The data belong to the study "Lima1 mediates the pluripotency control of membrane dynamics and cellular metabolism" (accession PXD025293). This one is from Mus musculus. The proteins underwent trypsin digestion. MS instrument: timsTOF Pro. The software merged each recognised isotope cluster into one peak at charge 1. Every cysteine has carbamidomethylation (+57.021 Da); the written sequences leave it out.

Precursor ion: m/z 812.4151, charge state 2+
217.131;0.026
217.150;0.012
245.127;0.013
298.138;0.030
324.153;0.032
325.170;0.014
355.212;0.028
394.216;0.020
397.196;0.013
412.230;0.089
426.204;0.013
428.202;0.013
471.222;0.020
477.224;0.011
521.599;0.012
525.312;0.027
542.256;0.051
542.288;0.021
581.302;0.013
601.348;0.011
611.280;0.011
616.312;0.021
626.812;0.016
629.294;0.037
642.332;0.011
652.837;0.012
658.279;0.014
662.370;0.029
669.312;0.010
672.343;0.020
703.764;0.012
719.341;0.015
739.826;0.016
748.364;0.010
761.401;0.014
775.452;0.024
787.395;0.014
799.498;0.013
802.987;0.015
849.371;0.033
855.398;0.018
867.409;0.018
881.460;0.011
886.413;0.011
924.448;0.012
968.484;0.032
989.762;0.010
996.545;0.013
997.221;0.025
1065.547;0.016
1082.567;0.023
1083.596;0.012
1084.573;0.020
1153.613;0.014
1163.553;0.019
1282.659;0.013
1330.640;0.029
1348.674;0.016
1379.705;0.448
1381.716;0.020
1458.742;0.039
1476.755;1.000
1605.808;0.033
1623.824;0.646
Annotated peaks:
mz,ion
355.212,y3 +HAK
412.230,y4 +G
525.312,y5 +I
662.370,y6 +H
775.452,y7 +L
1082.567,y10 +SGY
1153.613,y11 +A
1282.659,y12 +E
1379.705,y13 +P
1476.755,y14 +P
245.127,b2 +FP
471.222,b4 +PE
542.256,b5 +A
629.294,b6 +S
849.371,b8 +GY
394.216,y4-18
1065.547,y10-17
1458.742,y14-18
611.280,b6-18
217.131,a2
1623.824,parent
298.138,PEA internal
324.153,PPE internal
ID: FPPEASGYLHIGHAK (99%)
Modifications: none
Formula: C76H110N20O20
Intensity explained: 81%
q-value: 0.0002
Protein match: Bifunctional glutamate/proline--tRNA ligase (Eprs1, Q8CGC7)
Position in protein: 202-216
Species: Mus musculus
Neutral mass: 1622.816 Da
Order not shown by the fragments: G7-Y8, H13-K15